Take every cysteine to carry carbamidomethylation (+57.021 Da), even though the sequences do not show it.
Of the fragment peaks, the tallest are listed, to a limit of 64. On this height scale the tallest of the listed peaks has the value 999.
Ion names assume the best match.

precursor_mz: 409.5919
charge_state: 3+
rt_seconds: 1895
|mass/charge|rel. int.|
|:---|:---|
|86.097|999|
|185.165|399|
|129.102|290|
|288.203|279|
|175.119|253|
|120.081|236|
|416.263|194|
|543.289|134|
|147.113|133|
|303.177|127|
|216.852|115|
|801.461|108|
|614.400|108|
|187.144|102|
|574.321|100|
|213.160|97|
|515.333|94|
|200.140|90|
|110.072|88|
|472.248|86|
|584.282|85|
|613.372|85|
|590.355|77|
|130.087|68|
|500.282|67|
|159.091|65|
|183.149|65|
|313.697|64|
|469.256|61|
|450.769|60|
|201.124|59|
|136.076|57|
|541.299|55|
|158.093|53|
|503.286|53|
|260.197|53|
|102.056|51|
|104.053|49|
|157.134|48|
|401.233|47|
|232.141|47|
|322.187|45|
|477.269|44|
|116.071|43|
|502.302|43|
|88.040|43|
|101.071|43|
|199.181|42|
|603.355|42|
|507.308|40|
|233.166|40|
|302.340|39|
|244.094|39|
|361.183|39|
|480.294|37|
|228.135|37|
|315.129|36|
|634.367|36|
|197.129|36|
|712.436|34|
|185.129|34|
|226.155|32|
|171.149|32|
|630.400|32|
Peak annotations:
* 175.119 = y1+ +R
* 232.141 = y2+ +G
* 303.177 = y3+ +A
* 416.263 = y4+ +L
* 515.333 = y5+ +V
* 614.400 = y6+ +V
* 500.282 = b5+
* 613.372 = b6+ +I
* 712.436 = b7+ +V
* 158.093 = y1-NH3+
* 86.097 = Imm-L/I
First choice: SKVNAIVVLAGR
ID confidence: 99%
Elemental formula: C54H99N17O15
Calculated mass: 1225.7507 Da
Matched intensity: 33%
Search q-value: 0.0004
Neutral mass: 1225.754 Da

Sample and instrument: The specimen is from Giardia duodenalis assemblage B. Experimental condition: strain: WBC6; material: trophozoites; genotype: wild type (untransfected); medium: modified TYI-S-33. Digestion of the proteins employed trypsin. Fragmentation was carried out by HCD, with Q Exactive HF as the instrument.